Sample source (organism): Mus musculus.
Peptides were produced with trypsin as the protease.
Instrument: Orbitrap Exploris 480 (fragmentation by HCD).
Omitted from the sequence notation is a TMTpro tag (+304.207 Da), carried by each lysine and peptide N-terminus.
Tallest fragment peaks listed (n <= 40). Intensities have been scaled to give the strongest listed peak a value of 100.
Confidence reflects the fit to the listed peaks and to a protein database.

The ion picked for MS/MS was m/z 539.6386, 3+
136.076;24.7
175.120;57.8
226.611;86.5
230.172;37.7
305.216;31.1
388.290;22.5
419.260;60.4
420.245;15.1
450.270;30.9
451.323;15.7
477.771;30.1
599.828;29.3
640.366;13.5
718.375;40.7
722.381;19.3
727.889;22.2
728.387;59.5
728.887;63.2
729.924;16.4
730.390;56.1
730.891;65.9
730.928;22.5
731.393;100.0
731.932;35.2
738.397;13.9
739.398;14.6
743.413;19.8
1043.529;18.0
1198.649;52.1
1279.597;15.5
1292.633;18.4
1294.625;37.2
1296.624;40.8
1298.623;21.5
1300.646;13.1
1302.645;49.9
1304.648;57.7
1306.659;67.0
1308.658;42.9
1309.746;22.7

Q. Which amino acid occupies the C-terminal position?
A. Arginine, written R.

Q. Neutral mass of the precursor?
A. M = (m/z − 1.00728) × 3 = 1615.894 Da.

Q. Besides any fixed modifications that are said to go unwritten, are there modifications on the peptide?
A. No reportable modification.

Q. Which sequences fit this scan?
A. NPSDEKYR
Reliability: 98%

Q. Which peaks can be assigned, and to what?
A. 136.076 is Y immonium, 175.120 is y1, 305.216 is whole tag, 419.260 is b1, 450.270 is y4^2, 599.828 is y7^2, 640.366 is b6^2, 718.375 is b4, 1198.649 is y7

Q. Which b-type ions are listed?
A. b1, b4 and b6.

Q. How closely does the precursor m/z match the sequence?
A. The theoretical value, m/z 539.6344, yields a relative error of +7.7 ppm.